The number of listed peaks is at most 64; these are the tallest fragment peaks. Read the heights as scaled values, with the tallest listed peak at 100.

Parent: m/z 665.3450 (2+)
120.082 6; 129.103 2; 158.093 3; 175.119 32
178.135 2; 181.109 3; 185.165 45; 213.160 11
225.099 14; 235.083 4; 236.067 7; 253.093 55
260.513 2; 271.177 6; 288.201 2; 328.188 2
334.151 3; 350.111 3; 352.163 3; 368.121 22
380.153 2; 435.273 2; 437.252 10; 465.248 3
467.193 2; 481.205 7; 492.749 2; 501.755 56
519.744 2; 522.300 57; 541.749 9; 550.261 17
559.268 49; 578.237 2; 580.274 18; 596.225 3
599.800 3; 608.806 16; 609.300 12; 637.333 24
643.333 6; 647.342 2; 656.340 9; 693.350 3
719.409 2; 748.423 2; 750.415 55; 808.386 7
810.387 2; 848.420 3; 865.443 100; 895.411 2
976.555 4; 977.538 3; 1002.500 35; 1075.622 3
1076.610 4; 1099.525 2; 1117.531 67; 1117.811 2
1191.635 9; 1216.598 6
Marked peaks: {"175.119": "y1", "288.201": "y2", "435.273": "y3", "522.300": "y4", "637.333": "y5", "750.415": "y6", "865.443": "y7", "1002.500": "y8", "501.755": "y8^2", "1117.531": "y9", "559.268": "y9^2", "1216.598": "y10", "608.806": "y10^2", "213.160": "b2", "328.188": "b3", "465.248": "b4", "580.274": "b5", "693.350": "b6", "808.386": "b7", "895.411": "b8", "158.093": "y1-NH3", "271.177": "y2-NH3", "848.420": "y7-NH3", "492.749": "y8-H2O^2", "1099.525": "y9-H2O", "550.261": "y9-H2O^2", "599.800": "y10-H2O^2", "185.165": "a2", "437.252": "a4", "656.340": "parent-H2O^2", "225.099": "internal-DH-CO", "253.093": "internal-DH", "352.163": "internal-VDH", "368.121": "internal-DHD", "467.193": "internal-VDHD", "481.205": "internal-DHDL", "120.082": "imm. F"}
Sequences that fit:
- LVDHDLDSFIR (very high, 99%)
Mods: none | Calculated mass: 1328.6725 Da | Precursor mass error: +2.2 ppm | Intensity explained: 89% | Bonds covered: 10 of 10 | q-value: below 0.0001 | Protein: 30S ribosomal protein S1 (rpsA, Q57FY6) | Position in protein: 478-488

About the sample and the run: The sample was sourced from Brucella abortus. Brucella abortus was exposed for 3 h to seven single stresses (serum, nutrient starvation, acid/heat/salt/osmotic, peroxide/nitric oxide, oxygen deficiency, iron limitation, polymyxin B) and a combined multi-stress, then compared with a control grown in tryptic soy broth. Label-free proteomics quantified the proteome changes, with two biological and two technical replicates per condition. The sample: strain: 104-M; material: cells. Digestion enzyme: trypsin. The measurements were made on Q Exactive.